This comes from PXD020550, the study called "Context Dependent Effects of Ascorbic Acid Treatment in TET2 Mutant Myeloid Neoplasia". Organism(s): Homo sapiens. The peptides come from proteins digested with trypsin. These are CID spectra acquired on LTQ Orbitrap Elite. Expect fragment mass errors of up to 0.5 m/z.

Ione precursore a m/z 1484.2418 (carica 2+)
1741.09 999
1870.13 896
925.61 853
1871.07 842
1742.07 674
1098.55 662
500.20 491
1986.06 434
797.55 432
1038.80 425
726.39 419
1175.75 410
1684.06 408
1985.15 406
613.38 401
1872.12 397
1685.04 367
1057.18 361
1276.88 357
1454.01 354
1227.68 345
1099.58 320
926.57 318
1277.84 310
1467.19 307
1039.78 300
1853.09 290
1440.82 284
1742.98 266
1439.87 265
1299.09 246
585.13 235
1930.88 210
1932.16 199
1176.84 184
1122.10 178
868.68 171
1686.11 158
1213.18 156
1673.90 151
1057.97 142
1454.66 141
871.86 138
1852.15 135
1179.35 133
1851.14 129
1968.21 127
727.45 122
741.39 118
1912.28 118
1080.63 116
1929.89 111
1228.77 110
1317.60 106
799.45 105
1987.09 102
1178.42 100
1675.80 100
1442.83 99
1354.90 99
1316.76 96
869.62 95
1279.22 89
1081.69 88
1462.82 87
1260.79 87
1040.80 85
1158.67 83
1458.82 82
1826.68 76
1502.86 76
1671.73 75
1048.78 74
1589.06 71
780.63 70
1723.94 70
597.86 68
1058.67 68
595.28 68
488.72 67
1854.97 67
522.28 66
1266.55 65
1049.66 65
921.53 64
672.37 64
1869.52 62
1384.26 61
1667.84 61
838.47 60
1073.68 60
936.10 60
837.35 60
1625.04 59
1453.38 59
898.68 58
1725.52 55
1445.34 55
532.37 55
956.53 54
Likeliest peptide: C(cam)VEQ(-nh3)IIEKDEGPFYTHLGAGPNVAAIR - 0.70
Peaks accounted for: b4 = 500.20 | b5-H2O = 595.28 | b5 = 613.38 | b6 = 726.39 | b6 M+1 = 727.45 | y8-NH3 = 780.63 | y8 = 797.55 | b7-H2O = 837.35 | b7-NH3 = 838.47 | y9 = 868.68 | y9 M+1 = 869.62 | y10 = 925.61 | y10 M+1 = 926.57 | y11 = 1038.80 | y11 M+1 = 1039.78 | y20 2+ = 1057.18 | b9-H2O = 1080.63 | b9 = 1098.55 | b9 M+1 = 1099.58 | y12-NH3 = 1158.67 | y12 = 1175.75 | y12 M+1 = 1176.84 | y22 2+ = 1178.42 | b10 = 1227.68 | b10 M+1 = 1228.77 | b11-H2O = 1266.55 | y13 = 1276.88 | y13 M+1 = 1277.84 | y25 2+ = 1354.90 | y14 = 1439.87 | y14 M+1 = 1440.82 | b14-H2O = 1673.90 | y16 = 1684.06 | y16 M+1 = 1685.04 | y17-NH3 = 1723.94 | y17 = 1741.09 | y17 M+1 = 1742.07 | y18-NH3 = 1853.09 | y18 = 1870.13 | y18 M+1 = 1871.07 | b16 = 1929.89 | y19 = 1985.15 | y19 M+1 = 1986.06